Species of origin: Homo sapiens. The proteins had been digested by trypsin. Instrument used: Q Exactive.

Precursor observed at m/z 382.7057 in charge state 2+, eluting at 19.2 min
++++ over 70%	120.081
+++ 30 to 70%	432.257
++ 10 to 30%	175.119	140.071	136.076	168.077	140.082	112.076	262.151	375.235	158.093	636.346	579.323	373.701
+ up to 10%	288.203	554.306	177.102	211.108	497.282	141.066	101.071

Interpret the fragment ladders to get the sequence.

Converting the precursor at m/z 382.7057 (2+) to neutral mass gives 763.397 Da.

y series read C-terminus first; origin at water plus a proton (19.018):
y1 175.119: +156.101 = R
y2 288.203: +113.084 = L/I
y3 375.235: +87.032 = S
y4 432.257: +57.022 = G
y5 579.323: +147.066 = F
y6 636.346: +57.023 = G
Gap between the last y ion and the whole peptide (MH+): 128.06 = Q

The matched peptide is QGFGSIR, calculated mass 763.398 Da. Caveat: nothing in these steps tells L from I.

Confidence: 99%
Fragment annotation:
120.081	imm. F
432.257	y4
175.119	y1
168.077	b2-H2O
375.235	y3
158.093	a2
636.346	y6
579.323	y5
373.701	precursor-H2O²⁺
288.203	y2
101.071	a1